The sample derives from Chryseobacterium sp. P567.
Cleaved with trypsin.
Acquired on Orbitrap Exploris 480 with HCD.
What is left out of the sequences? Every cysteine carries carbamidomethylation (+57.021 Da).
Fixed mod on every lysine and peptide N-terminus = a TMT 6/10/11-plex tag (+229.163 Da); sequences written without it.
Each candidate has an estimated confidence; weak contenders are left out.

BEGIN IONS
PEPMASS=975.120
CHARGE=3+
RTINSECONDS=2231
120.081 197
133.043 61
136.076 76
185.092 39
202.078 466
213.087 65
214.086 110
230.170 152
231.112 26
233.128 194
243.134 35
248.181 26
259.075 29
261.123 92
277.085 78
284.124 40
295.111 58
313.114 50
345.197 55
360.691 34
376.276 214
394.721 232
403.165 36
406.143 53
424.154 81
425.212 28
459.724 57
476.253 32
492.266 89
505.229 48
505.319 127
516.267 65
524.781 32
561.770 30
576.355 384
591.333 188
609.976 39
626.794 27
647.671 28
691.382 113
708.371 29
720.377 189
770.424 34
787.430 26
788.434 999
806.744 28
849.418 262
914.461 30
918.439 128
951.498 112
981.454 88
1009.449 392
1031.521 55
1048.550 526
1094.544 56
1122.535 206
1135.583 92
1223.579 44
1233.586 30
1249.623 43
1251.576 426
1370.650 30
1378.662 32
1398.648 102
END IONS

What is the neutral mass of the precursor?
First m/z − 1.00728, then × 3: 2922.338 Da.

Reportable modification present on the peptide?
Yes. To be listed: oxidation on M10.

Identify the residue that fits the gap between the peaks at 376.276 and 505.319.
Gap 129.043: glutamate (E), residue mass 129.043.

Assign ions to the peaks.
120.081 -> F immonium | 133.043 -> C(cam) immonium | 136.076 -> Y immonium | 185.092 -> internal SP | 213.087 -> internal PD | 230.170 -> intact tag | 233.128 -> internal PY-CO | 243.134 -> internal IE | 259.075 -> internal M[+15.9949]E-H2O | 261.123 -> internal PY | 277.085 -> internal M[+15.9949]E | 284.124 -> internal PDA | 295.111 -> internal FM[+15.9949] | 345.197 -> b(1) | 376.276 -> y(1) | 394.721 -> y(5)++ | 403.165 -> internal ECI | 406.143 -> internal EFM[+15.9949]-H2O | 424.154 -> internal EFM[+15.9949] | 476.253 -> y(6)++ | 492.266 -> b(2) | 505.229 -> internal FVEE | 505.319 -> y(2) | 516.267 -> y(7)-NH3++ | 524.781 -> y(7)++ | 576.355 -> y(3) | 591.333 -> b(3) | 691.382 -> y(4) | 720.377 -> b(4) | 770.424 -> y(5)-H2O | 788.434 -> y(5) | 849.418 -> b(5) | 951.498 -> y(6) | 981.454 -> a(6) | 1009.449 -> b(6) | 1031.521 -> y(7)-NH3 | 1048.550 -> y(7) | 1094.544 -> a(7) | 1122.535 -> b(7) | 1135.583 -> y(8) | 1223.579 -> a(8) | 1249.623 -> y(9) | 1251.576 -> b(8) | 1370.650 -> a(9) | 1378.662 -> y(10) | 1398.648 -> b(9)

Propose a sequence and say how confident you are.
DFVEECIEFM[+15.9949]ENSPYPDAEK (99%)